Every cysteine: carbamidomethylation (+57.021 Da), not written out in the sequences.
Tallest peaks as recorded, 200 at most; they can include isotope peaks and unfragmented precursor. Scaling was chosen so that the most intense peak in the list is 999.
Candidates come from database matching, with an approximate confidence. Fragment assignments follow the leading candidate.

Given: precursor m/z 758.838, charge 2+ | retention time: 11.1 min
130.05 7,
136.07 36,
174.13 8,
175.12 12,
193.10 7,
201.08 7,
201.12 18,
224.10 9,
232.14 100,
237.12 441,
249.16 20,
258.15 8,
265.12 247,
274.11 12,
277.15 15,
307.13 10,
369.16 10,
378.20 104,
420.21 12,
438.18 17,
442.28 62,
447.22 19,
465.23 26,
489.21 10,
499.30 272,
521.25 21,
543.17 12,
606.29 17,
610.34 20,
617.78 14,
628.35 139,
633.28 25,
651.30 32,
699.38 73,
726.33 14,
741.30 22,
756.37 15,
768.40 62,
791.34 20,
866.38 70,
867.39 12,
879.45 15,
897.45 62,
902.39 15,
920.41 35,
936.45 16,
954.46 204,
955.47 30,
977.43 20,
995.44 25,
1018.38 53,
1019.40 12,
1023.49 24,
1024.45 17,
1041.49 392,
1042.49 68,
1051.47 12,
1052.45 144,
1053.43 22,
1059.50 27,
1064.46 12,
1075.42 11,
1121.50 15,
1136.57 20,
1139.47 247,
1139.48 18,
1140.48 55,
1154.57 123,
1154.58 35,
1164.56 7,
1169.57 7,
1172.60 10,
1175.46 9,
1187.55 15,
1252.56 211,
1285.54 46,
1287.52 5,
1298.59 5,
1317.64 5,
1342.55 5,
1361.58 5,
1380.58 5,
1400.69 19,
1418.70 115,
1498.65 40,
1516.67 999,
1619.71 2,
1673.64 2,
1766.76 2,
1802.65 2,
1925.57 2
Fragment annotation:
| m/z | ion |
|---|---|
| 175.12 | y1 |
| 232.14 | y2 |
| 442.28 | y4 |
| 499.30 | y5 |
| 628.35 | y6 |
| 699.38 | y7 |
| 866.38 | y8 |
| 995.44 | y9 |
| 1052.45 | y10 |
| 1139.47 | y11 |
| 1252.56 | y12 |
| 265.12 | b2 |
| 378.20 | b3 |
| 465.23 | b4 |
| 651.30 | b6 |
| 1018.38 | b9 |
| 1285.54 | b12 |
| 1342.55 | b13 |
| 610.34 | y6-H2O |
| 768.40 | y8-H3PO4 |
| 897.45 | y9-H3PO4 |
| 489.21 | y9-H2O^2 |
| 954.46 | y10-H3PO4 |
| 1041.49 | y11-H3PO4 |
| 521.25 | y11-H3PO4^2 |
| 1154.58 | y12-H3PO4 |
| 617.78 | y12-H2O^2 |
| 1317.64 | y13-H3PO4 |
| 447.22 | b4-H2O |
| 633.28 | b6-H2O |
| 920.41 | b9-H3PO4 |
| 977.43 | b10-H3PO4 |
| 1187.55 | b12-H3PO4 |
| 237.12 | a2 |
| 1516.67 | precursor |
| 136.07 | imm(Y) |
| 955.47 | y10-H3PO4 13C |
| 1042.49 | y11-H3PO4 13C |
| 1140.48 | y11 13C |
Putative IDs: {"TYLSGES[Phospho]AEGPIGR": 0.99}
Mods: phosphorylation on S7 | Elemental formula: C61H98N17O26P | Theoretical neutral mass: 1515.6607 Da | Intensity explained: 84% | Precursor neutral mass: 1515.661 Da

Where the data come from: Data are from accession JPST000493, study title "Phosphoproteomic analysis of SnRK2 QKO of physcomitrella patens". Experimental condition: organism: Physcomitrella patens. The protease used was trypsin. The experiment used TripleTOF 5600 as its mass spectrometer.